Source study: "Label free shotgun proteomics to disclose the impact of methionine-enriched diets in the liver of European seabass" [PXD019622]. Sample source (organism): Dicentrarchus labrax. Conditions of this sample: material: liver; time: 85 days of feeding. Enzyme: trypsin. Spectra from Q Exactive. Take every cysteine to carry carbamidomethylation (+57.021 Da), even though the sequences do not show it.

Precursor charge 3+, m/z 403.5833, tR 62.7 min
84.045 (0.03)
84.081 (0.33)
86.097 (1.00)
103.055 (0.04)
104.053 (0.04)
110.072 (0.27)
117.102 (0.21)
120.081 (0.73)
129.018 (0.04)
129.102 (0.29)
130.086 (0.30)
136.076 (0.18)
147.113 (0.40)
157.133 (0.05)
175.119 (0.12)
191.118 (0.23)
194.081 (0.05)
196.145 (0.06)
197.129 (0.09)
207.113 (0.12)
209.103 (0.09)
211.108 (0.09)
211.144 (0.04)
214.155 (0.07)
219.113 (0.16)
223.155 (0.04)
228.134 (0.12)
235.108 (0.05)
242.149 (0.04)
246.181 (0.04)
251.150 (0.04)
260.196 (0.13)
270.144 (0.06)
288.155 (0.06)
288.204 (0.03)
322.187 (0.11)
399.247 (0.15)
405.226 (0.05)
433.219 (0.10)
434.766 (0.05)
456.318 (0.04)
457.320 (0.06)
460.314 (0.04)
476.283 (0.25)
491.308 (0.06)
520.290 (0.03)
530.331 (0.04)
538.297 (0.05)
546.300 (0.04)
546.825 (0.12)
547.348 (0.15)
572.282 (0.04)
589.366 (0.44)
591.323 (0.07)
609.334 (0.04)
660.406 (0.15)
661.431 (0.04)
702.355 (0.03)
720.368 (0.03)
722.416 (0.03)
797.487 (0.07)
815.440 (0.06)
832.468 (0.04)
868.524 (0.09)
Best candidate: VQIAHISSLIK, high, 99%
Mods: none | Molecular formula: C55H97N15O15 | Calculated monoisotopic mass: 1207.7289 Da | Precursor error: -0.6 ppm | Intensity explained: 48% | Precursor neutral mass: 1207.728 Da | Residues the ladder does not order: V1-Q2, H5-I6, S8-L9
Peak labels:
m/z 147.113: y1
m/z 260.196: y2
m/z 460.314: y4
m/z 547.348: y5
m/z 797.487: y7
m/z 399.247: y7++
m/z 868.524: y8
m/z 434.766: y8++
m/z 491.308: y9++
m/z 228.134: b2
m/z 129.102: y1-H2O
m/z 130.086: y1-NH3
m/z 546.825: y10-NH3++
m/z 211.108: b2-NH3
m/z 270.144: internal ISS-H2O
m/z 288.155: internal ISS
m/z 322.187: internal IAH
m/z 84.045: immonium Q-NH3
m/z 84.081: immonium K-NH3
m/z 86.097: immonium L/I
m/z 110.072: immonium H